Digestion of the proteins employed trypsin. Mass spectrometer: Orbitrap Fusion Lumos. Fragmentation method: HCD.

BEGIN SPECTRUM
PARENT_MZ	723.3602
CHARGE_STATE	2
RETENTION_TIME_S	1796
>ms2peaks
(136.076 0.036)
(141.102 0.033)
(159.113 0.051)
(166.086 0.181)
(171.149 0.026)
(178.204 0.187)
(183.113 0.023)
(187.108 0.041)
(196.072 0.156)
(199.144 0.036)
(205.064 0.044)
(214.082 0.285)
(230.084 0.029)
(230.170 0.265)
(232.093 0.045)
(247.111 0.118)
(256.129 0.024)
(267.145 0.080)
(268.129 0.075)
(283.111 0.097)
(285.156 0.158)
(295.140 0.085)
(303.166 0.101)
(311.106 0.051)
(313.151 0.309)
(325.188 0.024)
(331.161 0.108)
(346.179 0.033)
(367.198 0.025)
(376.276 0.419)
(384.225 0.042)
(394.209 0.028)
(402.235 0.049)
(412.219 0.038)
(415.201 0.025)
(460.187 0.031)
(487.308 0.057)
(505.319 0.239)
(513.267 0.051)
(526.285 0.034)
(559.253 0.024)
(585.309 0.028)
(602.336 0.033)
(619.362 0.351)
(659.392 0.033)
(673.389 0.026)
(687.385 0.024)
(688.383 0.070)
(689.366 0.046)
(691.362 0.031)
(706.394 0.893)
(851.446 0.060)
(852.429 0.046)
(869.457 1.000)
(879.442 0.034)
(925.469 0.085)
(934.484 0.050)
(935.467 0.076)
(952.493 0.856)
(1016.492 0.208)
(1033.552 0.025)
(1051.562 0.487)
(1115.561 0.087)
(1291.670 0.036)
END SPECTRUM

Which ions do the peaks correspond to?
y1 376.276
y2 505.319
y3 619.362
y4 706.394
y5 869.457
y6 1016.492
y7 1115.561
b3 232.093
b4 331.161
y2-H2O 487.308
y3-NH3 602.336
y4-H2O 688.383
y4-NH3 689.366
y5-H2O 851.446
y5-NH3 852.429
y6-CH4SO 952.493
y7-CH4SO 1051.562
b3-H2O 214.082
b4-H2O 313.151
b5-H2O 412.219
b6-CH4SO 513.267
b6-H2O 559.253
a4 303.166
parent-CH4SO^2 691.362
SV-CO internal 159.113
VV-CO internal 171.149
SV internal 187.108
VV internal 199.144
VM[+15.9949] internal 247.111
M[+15.9949]Y-CO internal 283.111
M[+15.9949]Y internal 311.106
VVM[+15.9949] internal 346.179
immonium Y 136.076
intact tag 230.170

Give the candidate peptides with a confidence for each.
* GSSVVM[+15.9949]YSNEK[+229.1629], confident

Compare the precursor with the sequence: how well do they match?
Using the theoretical m/z of 723.3608, one obtains an error of -0.9 ppm.

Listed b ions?
b3 and b4.

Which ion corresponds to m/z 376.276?
Assignment for m/z 376.276: y1, i.e. the last residue (K), charge 1+.